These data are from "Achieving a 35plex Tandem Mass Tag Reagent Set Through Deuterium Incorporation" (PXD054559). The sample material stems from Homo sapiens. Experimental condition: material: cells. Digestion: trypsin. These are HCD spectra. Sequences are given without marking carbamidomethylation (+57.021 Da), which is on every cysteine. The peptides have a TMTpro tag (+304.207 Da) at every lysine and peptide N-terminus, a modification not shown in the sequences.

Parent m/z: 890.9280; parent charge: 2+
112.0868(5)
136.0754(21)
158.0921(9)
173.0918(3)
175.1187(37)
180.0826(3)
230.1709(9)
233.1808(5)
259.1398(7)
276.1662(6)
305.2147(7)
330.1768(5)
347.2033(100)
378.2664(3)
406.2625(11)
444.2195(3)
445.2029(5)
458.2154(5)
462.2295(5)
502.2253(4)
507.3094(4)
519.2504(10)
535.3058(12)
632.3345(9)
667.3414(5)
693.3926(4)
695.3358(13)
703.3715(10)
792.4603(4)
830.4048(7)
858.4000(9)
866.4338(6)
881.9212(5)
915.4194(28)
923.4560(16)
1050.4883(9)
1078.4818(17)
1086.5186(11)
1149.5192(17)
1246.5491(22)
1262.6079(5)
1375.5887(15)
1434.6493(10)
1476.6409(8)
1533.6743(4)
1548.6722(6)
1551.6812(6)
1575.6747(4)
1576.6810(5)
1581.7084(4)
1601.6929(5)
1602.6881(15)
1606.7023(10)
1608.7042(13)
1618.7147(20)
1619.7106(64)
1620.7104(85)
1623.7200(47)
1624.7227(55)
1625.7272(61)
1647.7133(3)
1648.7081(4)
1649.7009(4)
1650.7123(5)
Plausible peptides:
1. TECYGYALGDATR (very strong)
Elemental formula: C70[13C]7H118N18[15N]2O26S
Error: -0.4 ppm
Matched intensity: 51%
Cleavages seen: 12 of 12
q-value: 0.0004
Species: Homo sapiens
Order not shown by the fragments: none
Explained peaks: [(347.2033, "y3"), (175.1187, "y1"), (915.4194, "b5"), (1246.5491, "y11"), (136.0754, "imm(Y)"), (1078.4818, "b6"), (1149.5192, "b7"), (923.4560, "y9"), (1375.5887, "y12"), (695.3358, "b3"), (535.3058, "b2"), (1086.5186, "y10"), (406.2625, "b1"), (519.2504, "y5"), (703.3715, "y7"), (1434.6493, "b10"), (1050.4883, "a6"), (632.3345, "y6"), (858.4000, "b4"), (158.0921, "y1-17"), (259.1398, "y2-17"), (305.2147, "intact tag"), (830.4048, "a4"), (866.4338, "y8"), (276.1662, "y2"), (667.3414, "a3"), (881.9212, "parent-18^2"), (1262.6079, "b8"), (445.2029, "y4-17"), (330.1768, "y3-17"), (462.2295, "y4"), (112.0868, "imm(R-17)"), (502.2253, "y5-17"), (507.3094, "a2"), (444.2195, "y4-18"), (378.2664, "a1"), (173.0918, "internal-AT")]